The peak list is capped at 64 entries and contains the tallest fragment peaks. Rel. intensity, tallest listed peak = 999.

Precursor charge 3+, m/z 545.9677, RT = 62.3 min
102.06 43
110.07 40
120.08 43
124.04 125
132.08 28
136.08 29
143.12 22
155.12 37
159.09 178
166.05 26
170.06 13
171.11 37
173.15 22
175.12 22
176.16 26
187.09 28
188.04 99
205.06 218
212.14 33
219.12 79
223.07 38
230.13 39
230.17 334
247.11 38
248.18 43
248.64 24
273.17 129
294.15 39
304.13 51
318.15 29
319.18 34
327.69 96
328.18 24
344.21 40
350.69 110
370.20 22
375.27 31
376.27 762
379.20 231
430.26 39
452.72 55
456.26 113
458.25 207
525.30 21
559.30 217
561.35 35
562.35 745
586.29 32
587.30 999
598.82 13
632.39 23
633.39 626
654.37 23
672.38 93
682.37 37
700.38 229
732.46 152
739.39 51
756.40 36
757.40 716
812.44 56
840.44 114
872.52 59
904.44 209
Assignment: [TMT6plex]-GGNEIGM[Oxidation]VAWK[TMT6plex]
Match confidence: very high, 99%
Explained intensity: 79%
Protein match: Acetyl-CoA carboxylase 1 (Acaca, Q5SWU9)
Protein positions: 1652-1662
Protein's organism: Mus musculus
Specificity: one end was not made by the enzyme
Stretches of unproven order: G1-G2
Explained peaks: {"376.27": "y1", "562.35": "y2", "633.39": "y3", "732.46": "y4", "525.30": "y7^2", "344.21": "b2", "458.25": "b3", "587.30": "b4", "700.38": "b5", "757.40": "b6", "904.44": "b7", "273.17": "y2-NH3^2", "872.52": "y6-CH4SO", "682.37": "b5-H2O", "739.39": "b6-H2O", "840.44": "b7-CH4SO", "430.26": "a3", "559.30": "a4", "672.38": "a5", "143.12": "int(IG-CO)", "171.11": "int(IG)", "205.06": "int(GM[Oxidation])", "219.12": "int(M[Oxidation]V-CO)", "247.11": "int(M[Oxidation]V)", "304.13": "int(GM[Oxidation]V)", "318.15": "int(IGM[Oxidation])", "102.06": "imm E", "159.09": "imm W", "230.17": "intact tag"}

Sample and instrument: The sample under study is from Mus musculus. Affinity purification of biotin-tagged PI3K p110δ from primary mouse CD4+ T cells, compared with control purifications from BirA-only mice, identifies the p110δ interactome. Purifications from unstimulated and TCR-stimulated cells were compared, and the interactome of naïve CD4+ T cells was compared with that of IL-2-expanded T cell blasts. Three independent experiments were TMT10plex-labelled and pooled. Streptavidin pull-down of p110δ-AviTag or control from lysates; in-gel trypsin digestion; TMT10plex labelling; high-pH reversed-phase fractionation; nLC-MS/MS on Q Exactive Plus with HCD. Enzymatic digestion was performed using trypsin. For these measurements the instrument was Q Exactive Plus and fragmentation was done by HCD.